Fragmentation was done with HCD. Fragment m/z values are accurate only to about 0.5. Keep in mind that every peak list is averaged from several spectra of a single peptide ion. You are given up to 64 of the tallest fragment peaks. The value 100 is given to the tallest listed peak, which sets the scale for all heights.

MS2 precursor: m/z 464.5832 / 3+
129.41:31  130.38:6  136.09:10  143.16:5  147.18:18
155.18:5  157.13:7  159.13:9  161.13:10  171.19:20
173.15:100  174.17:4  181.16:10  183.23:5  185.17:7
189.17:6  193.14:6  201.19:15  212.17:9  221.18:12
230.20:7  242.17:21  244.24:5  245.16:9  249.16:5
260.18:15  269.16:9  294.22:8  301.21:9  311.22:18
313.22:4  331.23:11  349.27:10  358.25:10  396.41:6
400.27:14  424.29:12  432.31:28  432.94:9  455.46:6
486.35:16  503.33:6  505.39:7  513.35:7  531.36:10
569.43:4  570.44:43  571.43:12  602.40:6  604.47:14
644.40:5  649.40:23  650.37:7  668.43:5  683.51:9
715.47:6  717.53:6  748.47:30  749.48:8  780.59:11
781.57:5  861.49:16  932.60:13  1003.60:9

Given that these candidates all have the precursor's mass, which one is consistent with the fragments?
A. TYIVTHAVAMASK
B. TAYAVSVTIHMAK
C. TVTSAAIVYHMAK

Candidate C.

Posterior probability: 0.99
Explained peaks: 147.18 is y1, 349.27 is y3, 486.35 is y4, 649.40 is y5, 748.47 is y6, 861.49 is y7, 932.60 is y8, 1003.60 is y9, 201.19 is b2, 531.36 is b6, 644.40 is b7, 331.23 is y3-H2O, 183.23 is b2-H2O, 173.15 is a2, 432.31 is a5, 136.09 is imm. Y, 650.37 is y5 isotope, 749.48 is y6 isotope